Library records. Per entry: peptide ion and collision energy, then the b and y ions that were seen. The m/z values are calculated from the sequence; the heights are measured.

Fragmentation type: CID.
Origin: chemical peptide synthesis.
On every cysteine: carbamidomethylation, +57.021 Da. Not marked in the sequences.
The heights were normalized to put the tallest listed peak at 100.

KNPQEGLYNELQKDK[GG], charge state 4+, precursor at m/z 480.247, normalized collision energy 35
<peaks>
(234.632,1.00) <b4(2+)>
(243.145,2.00) <b2>
(261.156,2.00) <y1>
(299.153,3.00) <b5(2+)>
(327.664,5.00) <b6(2+)>
(373.214,2.00) <y5(2+)>
(376.183,3.00) <y2>
(384.206,12.00) <b7(2+)>
(384.528,27.00) <y8(3+)>
(422.223,7.00) <y9(3+)>
(437.735,2.00) <y6(2+)>
(441.230,4.00) <y10(3+)>
(465.738,8.00) <b8(2+)>
(468.257,5.00) <b4>
(494.757,8.00) <y7(2+)>
(504.278,2.00) <y3>
(514.935,1.00) <b13(3+)>
(553.278,4.00) <b14(3+)>
(559.281,4.00) <y13(3+)>
(576.288,100.00) <y8(2+)>
(587.280,2.00) <b10(2+)>
(597.299,3.00) <b5>
(632.336,9.00) <y4>
(654.321,16.00) <b6>
(661.341,9.00) <y10(2+)>
(725.862,4.00) <y11(2+)>
(745.420,1.00) <y5>
(767.405,4.00) <b7>
</peaks>

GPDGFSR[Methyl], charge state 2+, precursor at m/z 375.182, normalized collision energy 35
<peaks>
(155.081,27.00) <b2>
(189.135,6.00) <y1>
(270.108,54.98) <b3>
(276.167,38.99) <y2>
(298.145,4.00) <y5(2+)>
(327.130,16.00) <b4>
(346.672,47.00) <y6(2+)>
(423.235,33.01) <y3>
(474.198,11.00) <b5>
(480.257,81.01) <y4>
(561.230,2.00) <b6>
(595.283,100.00) <y5>
</peaks>

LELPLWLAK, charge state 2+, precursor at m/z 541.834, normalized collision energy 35
<peaks>
(218.150,2.00) <y2>
(243.134,66.99) <b2>
(331.234,3.00) <y3>
(356.218,31.01) <b3>
(364.229,3.00) <y6(2+)>
(420.771,27.00) <y7(2+)>
(517.313,3.00) <y4>
(566.355,1.00) <b5>
(630.397,2.00) <y5>
(727.450,100.00) <y6>
(752.434,3.00) <b6>
(840.534,89.99) <y7>
(865.518,3.00) <b7>
(936.555,3.00) <b8>
(969.577,4.00) <y8>
</peaks>

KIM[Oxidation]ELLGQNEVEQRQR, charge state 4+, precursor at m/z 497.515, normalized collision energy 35
<peaks>
(175.119,2.00) <y1>
(272.488,1.00) <y6(3+)>
(294.172,2.00) <y4(2+)>
(316.178,7.00) <b5(2+)>
(353.516,2.00) <y8(3+)>
(358.694,7.00) <y5(2+)>
(372.720,8.00) <b6(2+)>
(389.222,3.00) <b3>
(396.202,7.00) <y9(3+)>
(401.231,8.00) <b7(2+)>
(408.228,11.00) <y6(2+)>
(415.209,33.01) <y10(3+)>
(452.904,10.00) <y11(3+)>
(459.279,2.00) <y3>
(465.260,10.00) <b8(2+)>
(472.749,8.00) <y7(2+)>
(518.264,10.00) <b4>
(522.281,5.00) <b9(2+)>
(529.771,26.00) <y8(2+)>
(533.613,4.00) <y13(3+)>
(562.294,1.00) <b14(3+)>
(582.625,3.00) <y14(3+)>
(587.337,7.00) <y4>
(593.800,23.00) <y9(2+)>
(604.981,5.00) <b15(3+)>
(620.320,4.00) <y15(3+)>
(622.311,100.00) <y10(2+)>
(631.348,32.01) <b5>
(636.337,2.00) <b11(2+)>
(678.853,31.01) <y11(2+)>
(744.432,14.00) <b6>
(801.454,2.00) <b7>
</peaks>

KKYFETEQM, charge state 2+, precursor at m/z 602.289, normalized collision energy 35
<peaks>
(257.197,12.00) <b2>
(278.117,27.00) <y2>
(399.213,1.00) <b6(2+)>
(407.159,3.00) <y3>
(420.261,17.00) <b3>
(463.735,12.00) <b7(2+)>
(508.207,17.00) <y4>
(527.764,100.00) <b8(2+)>
(538.242,6.00) <y8(2+)>
(567.329,33.01) <b4>
(637.250,8.00) <y5>
(696.372,60.99) <b5>
(784.318,14.00) <y6>
(797.419,27.00) <b6>
(926.462,75.00) <b7>
(947.382,14.00) <y7>
(1054.520,25.00) <b8>
(1075.476,17.00) <y8>
</peaks>

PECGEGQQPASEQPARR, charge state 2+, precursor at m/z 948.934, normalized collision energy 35
<peaks>
(387.133,5.00) <b3>
(444.155,2.00) <b4>
(457.744,2.00) <y8(2+)>
(499.310,2.00) <y4>
(506.270,2.00) <y9(2+)>
(573.197,7.00) <b5>
(627.369,22.00) <y5>
(630.219,2.00) <b6>
(634.329,3.00) <y11(2+)>
(662.839,71.00) <y12(2+)>
(727.361,3.00) <y13(2+)>
(755.871,13.00) <y14(2+)>
(756.411,1.00) <y6>
(758.277,11.00) <b7>
(835.887,100.00) <y15(2+)>
(843.443,3.00) <y7>
(861.879,3.00) <b16(2+)>
(886.336,18.01) <b8>
(900.408,13.00) <y16(2+)>
(983.389,2.00) <b9>
(1011.533,14.00) <y9>
(1054.426,5.00) <b10>
(1139.592,5.00) <y10>
(1141.458,2.00) <b11>
(1270.500,13.00) <b12>
(1324.672,8.00) <y12>
(1398.559,8.00) <b13>
(1722.750,24.00) <b16>
</peaks>

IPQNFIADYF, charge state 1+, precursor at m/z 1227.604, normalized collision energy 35
<peaks>
(600.314,29.00) <b5>
(713.398,31.01) <b6>
(784.435,24.00) <b7>
(899.462,100.00) <b8>
(1017.468,16.00) <y8>
(1062.526,58.98) <b9>
(1114.520,21.00) <y9>
</peaks>

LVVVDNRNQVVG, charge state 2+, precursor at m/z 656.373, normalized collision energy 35
<peaks>
(213.160,2.00) <b2>
(312.228,3.00) <b3>
(411.297,2.00) <b4>
(519.788,39.99) <b9(2+)>
(526.324,2.00) <b5>
(550.296,5.00) <y10(2+)>
(569.322,100.00) <b10(2+)>
(618.857,46.00) <b11(2+)>
(786.422,3.00) <y7>
(796.468,2.00) <b7>
(901.449,6.00) <y8>
(910.510,1.00) <b8>
(1000.517,4.00) <y9>
(1038.569,6.00) <b9>
(1099.585,3.00) <y10>
(1137.637,9.00) <b10>
</peaks>

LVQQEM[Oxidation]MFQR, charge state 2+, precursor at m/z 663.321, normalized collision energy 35
<peaks>
(213.160,6.76) <b2>
(303.178,25.68) <y2>
(341.218,17.57) <b3>
(429.186,2.70) <y6(2+)>
(450.246,45.95) <y3>
(469.277,9.46) <b4>
(493.215,4.05) <y7(2+)>
(557.244,100.00) <y8(2+)>
(581.286,32.42) <y4>
(598.320,24.33) <b5>
(606.779,9.46) <y9(2+)>
(728.322,40.55) <y5>
(745.355,13.51) <b6>
(857.364,39.18) <y6>
(876.395,17.57) <b7>
(985.423,47.29) <y7>
(1023.464,14.87) <b8>
(1113.482,22.97) <y8>
(1151.522,22.97) <b9>
</peaks>

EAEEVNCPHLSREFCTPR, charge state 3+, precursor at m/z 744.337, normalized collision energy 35
<peaks>
(330.130,1.00) <b3>
(459.172,4.00) <b4>
(483.235,2.00) <y7(2+)>
(526.751,14.00) <y8(2+)>
(533.250,2.00) <y4>
(558.241,4.00) <b5>
(583.293,7.00) <y9(2+)>
(633.775,1.00) <b11(2+)>
(651.822,5.00) <y10(2+)>
(672.284,14.00) <b6>
(680.318,7.00) <y5>
(700.349,48.00) <y11(2+)>
(711.825,14.00) <b12(2+)>
(780.364,25.00) <y12(2+)>
(809.361,1.00) <y6>
(832.314,2.00) <b7>
(837.385,100.00) <y13(2+)>
(849.881,2.00) <b14(2+)>
(886.920,45.00) <y14(2+)>
(951.441,27.00) <y15(2+)>
(1015.962,17.00) <y16(2+)>
(1051.481,2.00) <y17(2+)>
</peaks>

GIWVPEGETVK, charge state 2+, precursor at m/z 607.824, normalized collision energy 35
<peaks>
(357.192,46.00) <b3>
(380.198,2.00) <y7(2+)>
(429.732,6.00) <y8(2+)>
(456.261,74.02) <b4>
(476.271,7.00) <y4>
(522.772,21.00) <y9(2+)>
(533.293,2.00) <y5>
(553.313,4.00) <b5>
(682.356,2.00) <b6>
(739.377,12.00) <b7>
(759.388,100.00) <y7>
(858.457,18.01) <y8>
(969.468,3.00) <b9>
(1044.536,7.00) <y9>
(1068.536,10.00) <b10>
</peaks>

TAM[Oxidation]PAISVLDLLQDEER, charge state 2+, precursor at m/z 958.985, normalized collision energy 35
<peaks>
(304.162,2.00) <y2>
(320.127,3.00) <b3>
(433.204,5.00) <y3>
(488.217,12.00) <b5>
(509.246,2.00) <y8(2+)>
(548.231,17.00) <y4>
(601.301,25.00) <b6>
(615.322,3.00) <y10(2+)>
(658.838,8.00) <y11(2+)>
(676.290,28.00) <y5>
(688.333,8.00) <b7>
(787.402,12.00) <b8>
(789.374,31.01) <y6>
(799.425,40.99) <y14(2+)>
(872.943,62.01) <y15(2+)>
(900.486,13.00) <b9>
(902.458,22.00) <y7>
(908.461,2.00) <y16(2+)>
(1015.513,7.00) <b10>
(1017.485,45.00) <y8>
(1128.597,11.00) <b11>
(1130.569,58.01) <y9>
(1229.637,20.00) <y10>
(1241.681,13.00) <b12>
(1316.669,100.00) <y11>
(1369.740,7.00) <b13>
(1429.753,16.00) <y12>
(1484.766,3.00) <b14>
(1500.790,1.00) <y13>
(1597.843,50.00) <y14>
(1613.809,2.00) <b15>
(1742.852,3.00) <b16>
</peaks>